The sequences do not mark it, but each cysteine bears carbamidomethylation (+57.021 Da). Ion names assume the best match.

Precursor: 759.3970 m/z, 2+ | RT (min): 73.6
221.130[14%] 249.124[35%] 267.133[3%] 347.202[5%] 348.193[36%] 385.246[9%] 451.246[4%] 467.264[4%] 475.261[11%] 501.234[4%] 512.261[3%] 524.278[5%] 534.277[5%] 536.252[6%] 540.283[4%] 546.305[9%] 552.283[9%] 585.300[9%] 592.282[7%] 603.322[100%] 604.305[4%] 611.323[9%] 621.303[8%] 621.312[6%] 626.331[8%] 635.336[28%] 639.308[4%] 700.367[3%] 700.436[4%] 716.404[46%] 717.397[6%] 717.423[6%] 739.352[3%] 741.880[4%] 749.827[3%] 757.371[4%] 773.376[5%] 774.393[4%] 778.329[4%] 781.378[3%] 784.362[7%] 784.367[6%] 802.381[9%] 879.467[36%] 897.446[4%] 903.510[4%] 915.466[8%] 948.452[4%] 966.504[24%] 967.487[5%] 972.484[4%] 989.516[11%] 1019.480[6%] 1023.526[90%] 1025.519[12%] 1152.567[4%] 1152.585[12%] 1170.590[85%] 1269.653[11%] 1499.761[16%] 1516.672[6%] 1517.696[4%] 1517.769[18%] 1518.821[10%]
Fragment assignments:
  221.13 a2
  249.12 b2
  347.20 y3
  348.19 b3
  475.26 y4
  512.26 y10²⁺
  534.28 b5-H2O
  546.31 y5
  552.28 b5
  603.32 y6
  611.32 a6
  621.30 b6-H2O
  626.33 y12-H2O²⁺
  635.34 y12²⁺
  639.31 b6
  700.37 y13-NH3²⁺
  716.40 y7
  784.37 b7-H2O
  802.38 b7
  879.47 y8
  897.45 b8-H2O
  915.47 b8
  966.50 y9
  972.48 b9
  1023.53 y10
  1025.52 b10-H2O
  1152.59 y11-H2O
  1170.59 y11
  1269.65 y12
  1517.77 precursor
Call: TFVFGSYLGAQTAR
Confidence: secure
Mods: none
Molecular formula: C70H104N18O20
Calculated mass: 1516.7674 Da
Precursor error: +7.9 ppm
Share of listed intensity explained: 78%
Bonds covered: 10 of 13
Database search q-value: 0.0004
Protein: Uncharacterized protein (A0A6M4B9V7)
Protein positions: 140-153
Cleavage: one end was not made by the enzyme

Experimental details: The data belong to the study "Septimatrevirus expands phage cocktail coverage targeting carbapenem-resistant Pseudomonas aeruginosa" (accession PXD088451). The digest was prepared with trypsin. Acquisition was done on timsTOF HT.